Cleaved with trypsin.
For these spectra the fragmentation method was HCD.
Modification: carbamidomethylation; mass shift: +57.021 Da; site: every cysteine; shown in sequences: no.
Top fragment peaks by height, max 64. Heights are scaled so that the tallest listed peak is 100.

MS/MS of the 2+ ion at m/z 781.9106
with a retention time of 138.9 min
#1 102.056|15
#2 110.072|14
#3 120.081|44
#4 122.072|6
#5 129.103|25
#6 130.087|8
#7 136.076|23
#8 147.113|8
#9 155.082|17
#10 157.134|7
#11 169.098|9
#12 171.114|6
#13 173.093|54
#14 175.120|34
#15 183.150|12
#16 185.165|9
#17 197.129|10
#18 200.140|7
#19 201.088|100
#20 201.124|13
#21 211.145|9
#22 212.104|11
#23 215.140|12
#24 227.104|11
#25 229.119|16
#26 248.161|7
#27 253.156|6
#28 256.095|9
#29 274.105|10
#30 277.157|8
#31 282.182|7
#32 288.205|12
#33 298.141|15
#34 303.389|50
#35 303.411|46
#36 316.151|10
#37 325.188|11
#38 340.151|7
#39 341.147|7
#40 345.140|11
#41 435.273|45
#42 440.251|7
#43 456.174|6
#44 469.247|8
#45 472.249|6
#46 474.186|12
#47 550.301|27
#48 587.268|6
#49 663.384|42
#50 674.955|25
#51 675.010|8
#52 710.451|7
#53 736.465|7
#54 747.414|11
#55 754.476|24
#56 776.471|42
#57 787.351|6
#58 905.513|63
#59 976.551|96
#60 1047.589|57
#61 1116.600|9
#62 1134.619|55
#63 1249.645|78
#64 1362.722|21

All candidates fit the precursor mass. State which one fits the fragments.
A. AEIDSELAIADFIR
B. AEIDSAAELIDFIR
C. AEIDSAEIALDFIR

AEIDSAAELIDFIR, choice B. Matches (b and y ions) = 9 for A, 15 for B and 12 for C.

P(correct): 0.99
Peak annotations: 102.056 E immonium | 120.081 F immonium | 173.093 a2 | 175.120 y1 | 201.088 b2 | 201.124 int ID-CO | 229.119 int ID | 256.095 int DSA-H2O | 274.105 int DSA | 288.205 y2 | 298.141 int IDS-H2O | 316.151 int IDS | 345.140 int DSAA | 435.273 y3 | 550.301 y4 | 587.268 b6 | 663.384 y5 | 776.471 y6 | 787.351 b8 | 905.513 y7 | 976.551 y8 | 1047.589 y9 | 1116.600 y10-H2O | 1134.619 y10 | 1249.645 y11 | 1362.722 y12